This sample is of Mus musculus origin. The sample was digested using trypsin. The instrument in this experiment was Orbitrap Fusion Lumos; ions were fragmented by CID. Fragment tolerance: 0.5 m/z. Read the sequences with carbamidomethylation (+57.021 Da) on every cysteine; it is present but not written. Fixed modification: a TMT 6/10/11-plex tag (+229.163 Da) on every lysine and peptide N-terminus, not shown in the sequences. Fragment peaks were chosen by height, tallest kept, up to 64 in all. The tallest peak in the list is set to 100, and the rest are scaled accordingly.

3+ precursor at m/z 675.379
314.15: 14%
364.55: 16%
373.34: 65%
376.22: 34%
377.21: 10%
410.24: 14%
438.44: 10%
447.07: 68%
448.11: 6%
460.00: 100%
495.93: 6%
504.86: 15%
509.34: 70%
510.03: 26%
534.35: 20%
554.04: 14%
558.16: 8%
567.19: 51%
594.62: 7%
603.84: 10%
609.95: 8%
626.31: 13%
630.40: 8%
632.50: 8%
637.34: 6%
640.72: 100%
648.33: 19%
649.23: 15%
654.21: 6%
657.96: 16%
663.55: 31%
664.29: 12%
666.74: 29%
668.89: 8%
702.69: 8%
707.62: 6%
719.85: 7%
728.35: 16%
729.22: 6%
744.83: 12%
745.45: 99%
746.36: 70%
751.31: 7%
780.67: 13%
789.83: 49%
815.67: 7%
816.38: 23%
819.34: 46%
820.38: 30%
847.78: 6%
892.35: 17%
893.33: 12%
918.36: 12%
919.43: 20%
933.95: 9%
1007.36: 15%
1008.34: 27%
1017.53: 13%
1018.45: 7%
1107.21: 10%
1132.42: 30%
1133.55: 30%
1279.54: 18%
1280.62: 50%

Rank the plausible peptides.
AGFTGGVVVDFPNSAK
Confidence: high

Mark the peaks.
[(373.34, "y5++"), (376.22, "y1"), (377.21, "y1 M+1"), (447.07, "y2"), (448.11, "y2 M+1"), (460.00, "b8++"), (509.34, "b9++"), (534.35, "y3"), (554.04, "y8++"), (567.19, "b10++"), (630.40, "y4-H2O"), (640.72, "b11++"), (648.33, "y4"), (728.35, "y5-NH3"), (729.22, "y5-NH3 M+1"), (745.45, "y5"), (751.31, "y13-H2O++"), (789.83, "b14++"), (819.34, "b7"), (820.38, "b7 M+1"), (892.35, "y6"), (893.33, "y6 M+1"), (918.36, "b8"), (1007.36, "y7"), (1017.53, "b9"), (1018.45, "b9 M+1"), (1132.42, "b10"), (1279.54, "b11")]

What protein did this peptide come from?
18S rRNA (guanine-N(7))-methyltransferase (Bud23, Q9CY21), residues 181 to 196.

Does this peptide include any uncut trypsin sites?
The peptide contains none.